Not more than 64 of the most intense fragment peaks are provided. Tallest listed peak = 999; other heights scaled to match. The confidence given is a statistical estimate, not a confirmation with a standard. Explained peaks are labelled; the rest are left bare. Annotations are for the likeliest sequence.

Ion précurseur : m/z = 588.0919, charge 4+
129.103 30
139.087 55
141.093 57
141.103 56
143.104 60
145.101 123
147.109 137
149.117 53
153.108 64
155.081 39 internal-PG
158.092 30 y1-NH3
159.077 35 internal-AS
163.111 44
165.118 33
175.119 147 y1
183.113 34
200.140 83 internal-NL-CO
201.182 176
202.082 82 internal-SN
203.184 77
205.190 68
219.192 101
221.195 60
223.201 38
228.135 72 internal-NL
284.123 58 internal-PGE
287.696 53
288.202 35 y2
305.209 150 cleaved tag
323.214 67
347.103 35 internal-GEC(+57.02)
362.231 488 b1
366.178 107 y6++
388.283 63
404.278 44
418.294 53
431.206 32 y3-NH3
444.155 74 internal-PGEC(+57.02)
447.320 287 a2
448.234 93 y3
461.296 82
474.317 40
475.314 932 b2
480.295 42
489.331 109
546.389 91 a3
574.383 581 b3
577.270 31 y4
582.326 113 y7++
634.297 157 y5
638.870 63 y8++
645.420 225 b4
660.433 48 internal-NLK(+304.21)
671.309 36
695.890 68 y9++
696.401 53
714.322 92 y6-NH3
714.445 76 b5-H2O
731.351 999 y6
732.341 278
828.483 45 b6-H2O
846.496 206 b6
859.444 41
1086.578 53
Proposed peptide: (+304.21)-GLVASNLNLK(+304.21)PGEC(+57.02)LR - 0.99
Mods: an iTRAQ 8-plex tag on the N-terminus, an iTRAQ 8-plex tag on K10 and carbamidomethylation on C14
Chemical formula: C88[13C]14H177N29[15N]2O29S
Mass error: -3.2 ppm
Matched intensity: 71%
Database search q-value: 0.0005
Residues the ladder does not order: S5-N6

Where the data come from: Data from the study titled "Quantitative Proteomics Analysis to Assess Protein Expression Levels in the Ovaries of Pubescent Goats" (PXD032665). The sample is from Capra hircus. Enzyme used for proteolysis: trypsin. The peptides were measured on Q Exactive HF.